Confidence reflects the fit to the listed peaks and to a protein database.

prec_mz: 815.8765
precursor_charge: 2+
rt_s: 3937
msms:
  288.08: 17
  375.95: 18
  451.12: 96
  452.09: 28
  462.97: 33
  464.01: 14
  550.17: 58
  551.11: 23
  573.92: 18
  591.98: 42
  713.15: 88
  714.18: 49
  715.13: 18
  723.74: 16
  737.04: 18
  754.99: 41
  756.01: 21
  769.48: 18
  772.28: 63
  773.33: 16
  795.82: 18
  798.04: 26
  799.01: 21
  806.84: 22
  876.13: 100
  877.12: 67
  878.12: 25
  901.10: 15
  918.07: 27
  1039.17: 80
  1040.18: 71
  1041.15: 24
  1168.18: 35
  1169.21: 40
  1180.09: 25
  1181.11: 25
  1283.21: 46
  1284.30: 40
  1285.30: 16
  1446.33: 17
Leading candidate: SPYDEYYYVYLR - high, 99%
Formula: C79H103N15O23; Calculated monoisotopic mass: 1629.7351 Da; Intensity explained: 75%; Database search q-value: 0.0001; Neutral mass: 1629.738 Da
Ion assignments: 876.13 y6+, 451.12 y3+, 713.15 y5+, 1039.17 y7+, 877.12 y6+ iso1, 772.28 y11++, 550.17 y4+, 714.18 y5+ iso1, 1283.21 y9+, 591.98 b5+, 754.99 b6+, 1284.30 y9+ iso1, 1168.18 y8+, 462.97 b4+, 452.09 y3+ iso1, 918.07 b7+, 1180.09 b9+, 551.11 y4+ iso1, 806.84 parent-H2O++, 756.01 b6+ iso1, 737.04 b6-H2O+, 573.92 b5-H2O+, 288.08 y2+, 1446.33 y10+, 723.74 y10++

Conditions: Untargeted LC-MS runs of samples labelled Opuntia (prickly pear cactus), in two groups coded E and EndoR that were acquired on different occasions. The proteins underwent trypsin digestion. Fragmentation type: CID. Fragment m/z values are accurate only to about 0.5.